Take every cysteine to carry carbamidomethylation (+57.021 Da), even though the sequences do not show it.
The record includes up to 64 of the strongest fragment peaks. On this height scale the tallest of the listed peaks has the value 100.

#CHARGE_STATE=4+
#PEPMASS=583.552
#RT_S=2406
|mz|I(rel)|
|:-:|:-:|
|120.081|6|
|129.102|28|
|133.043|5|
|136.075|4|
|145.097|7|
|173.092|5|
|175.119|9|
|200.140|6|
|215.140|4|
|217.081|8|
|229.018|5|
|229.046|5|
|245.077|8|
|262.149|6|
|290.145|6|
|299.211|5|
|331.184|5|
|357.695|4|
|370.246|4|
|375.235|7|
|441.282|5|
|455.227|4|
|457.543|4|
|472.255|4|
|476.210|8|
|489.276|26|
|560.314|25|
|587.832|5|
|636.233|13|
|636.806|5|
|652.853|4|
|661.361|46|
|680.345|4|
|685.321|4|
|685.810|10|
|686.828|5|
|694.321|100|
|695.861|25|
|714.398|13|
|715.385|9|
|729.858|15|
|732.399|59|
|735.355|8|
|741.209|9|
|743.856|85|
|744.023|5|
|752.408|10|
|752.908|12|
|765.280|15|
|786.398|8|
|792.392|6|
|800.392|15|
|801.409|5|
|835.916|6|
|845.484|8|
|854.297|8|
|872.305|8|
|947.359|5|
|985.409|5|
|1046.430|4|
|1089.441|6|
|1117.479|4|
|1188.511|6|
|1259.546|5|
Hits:
- KAVAAGNSCRQEDVIATANLSR, secure
Modifications: only the fixed ones | Theoretical neutral mass: 2330.1761 Da | Explained intensity: 62% | Bonds covered: 14 of 21 | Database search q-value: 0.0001
Peak identities: {"b13^2": 694.321, "b14^2": 743.856, "y7": 732.399, "y6": 661.361, "y4": 489.276, "y5": 560.314, "b15^2": 800.392, "b13-17^2": 685.810, "y1": 175.119, "y8": 845.484, "int(ED)": 245.077, "int(ED-28)": 217.081, "int(AT-28)": 145.097, "y3": 375.235, "y2": 262.149, "b16^2": 835.916, "b2": 200.140, "int(AT)": 173.092, "b12^2": 636.806, "b3": 299.211, "imm(C(cam))": 133.043, "y6^2": 331.184, "b5": 441.282, "b4": 370.246, "b13-18^2": 685.321, "y7-18^2": 357.695, "y4-17": 472.255}

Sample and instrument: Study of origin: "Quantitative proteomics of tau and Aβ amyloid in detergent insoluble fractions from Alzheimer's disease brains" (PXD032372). The biological source of the sample is Homo sapiens. Recorded for this sample: material: frontal cortex; clinical group: Alzheimer's disease. For digestion, Lys-N was used. Instrument: Orbitrap Eclipse; fragmentation: HCD.